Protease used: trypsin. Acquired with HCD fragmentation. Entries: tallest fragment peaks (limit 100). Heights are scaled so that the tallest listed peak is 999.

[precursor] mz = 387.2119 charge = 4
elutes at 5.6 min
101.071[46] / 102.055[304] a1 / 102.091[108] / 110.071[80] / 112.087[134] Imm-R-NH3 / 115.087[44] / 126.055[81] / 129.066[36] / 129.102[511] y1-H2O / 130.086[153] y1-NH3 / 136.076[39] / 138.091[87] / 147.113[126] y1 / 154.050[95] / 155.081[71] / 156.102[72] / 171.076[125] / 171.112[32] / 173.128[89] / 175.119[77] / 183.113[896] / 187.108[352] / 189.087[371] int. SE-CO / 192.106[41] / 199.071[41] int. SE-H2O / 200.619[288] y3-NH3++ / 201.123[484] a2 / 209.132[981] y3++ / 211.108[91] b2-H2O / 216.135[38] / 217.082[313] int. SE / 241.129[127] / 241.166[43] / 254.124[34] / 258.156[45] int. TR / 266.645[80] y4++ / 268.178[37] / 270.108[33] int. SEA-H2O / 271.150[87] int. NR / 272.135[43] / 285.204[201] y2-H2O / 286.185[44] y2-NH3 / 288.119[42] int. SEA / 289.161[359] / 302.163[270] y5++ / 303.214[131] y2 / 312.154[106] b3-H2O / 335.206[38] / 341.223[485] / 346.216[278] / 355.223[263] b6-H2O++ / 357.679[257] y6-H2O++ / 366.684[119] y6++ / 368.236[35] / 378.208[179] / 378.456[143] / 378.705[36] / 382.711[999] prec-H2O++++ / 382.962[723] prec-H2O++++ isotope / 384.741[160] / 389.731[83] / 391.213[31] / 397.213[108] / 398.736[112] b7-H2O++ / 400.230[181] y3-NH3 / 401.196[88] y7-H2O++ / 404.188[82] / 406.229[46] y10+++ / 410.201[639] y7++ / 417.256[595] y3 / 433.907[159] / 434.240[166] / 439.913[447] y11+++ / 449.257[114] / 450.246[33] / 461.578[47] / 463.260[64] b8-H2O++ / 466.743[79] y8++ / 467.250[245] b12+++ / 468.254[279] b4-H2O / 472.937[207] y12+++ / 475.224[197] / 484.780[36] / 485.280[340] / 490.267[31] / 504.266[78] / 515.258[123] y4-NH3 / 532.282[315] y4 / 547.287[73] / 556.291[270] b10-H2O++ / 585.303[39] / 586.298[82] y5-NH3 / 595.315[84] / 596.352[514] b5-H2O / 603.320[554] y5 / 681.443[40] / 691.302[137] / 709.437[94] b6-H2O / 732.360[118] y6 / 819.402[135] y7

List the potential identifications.
* EVTRKLSEADNRK: fairly confident, 90%

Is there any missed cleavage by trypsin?
Number missed: 3, directly after R4, K5 and R12.